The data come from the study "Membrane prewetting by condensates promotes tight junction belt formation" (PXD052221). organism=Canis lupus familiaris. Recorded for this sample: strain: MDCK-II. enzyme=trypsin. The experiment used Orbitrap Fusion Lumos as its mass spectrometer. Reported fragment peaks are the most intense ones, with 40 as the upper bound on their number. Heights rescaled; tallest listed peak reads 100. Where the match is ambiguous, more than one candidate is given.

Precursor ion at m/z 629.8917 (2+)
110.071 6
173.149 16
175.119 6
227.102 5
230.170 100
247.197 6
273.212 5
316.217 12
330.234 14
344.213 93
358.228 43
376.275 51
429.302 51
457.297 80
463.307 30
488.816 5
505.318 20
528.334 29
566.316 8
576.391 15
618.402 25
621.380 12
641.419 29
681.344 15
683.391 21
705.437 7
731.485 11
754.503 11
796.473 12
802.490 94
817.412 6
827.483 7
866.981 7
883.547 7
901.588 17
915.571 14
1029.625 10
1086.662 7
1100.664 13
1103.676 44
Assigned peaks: 376.28 -> y1 +K(tmt), 463.31 -> y2 +S, 576.39 -> y3 +I, 705.44 -> y4 +E, 802.49 -> y5 +P, 915.57 -> y6 +L, 344.21 -> b1 +(tmt)-N, 457.30 -> b2 +L, 683.39 -> b4 +PE, 796.47 -> b5 +I, 316.22 -> a1, 429.30 -> a2, 621.38 -> precursor-NH3 2+, 227.10 -> int. PE, 230.17 -> tag ion
Candidate: (tmt)-NLPEISK(tmt)
Confidence: confident, 99%
Mods: a TMT 6/10/11-plex tag on the N-terminus and a TMT 6/10/11-plex tag on K7
Elemental formula: C51[13C]8H101N11[15N]2O16
Calculated monoisotopic mass: 1257.7698 Da
Precursor error: -0.8 ppm
Explained intensity: 62%
Bonds covered: 6 of 6
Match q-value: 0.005
Precursor neutral mass: 1257.769 Da
Order not shown by the fragments: none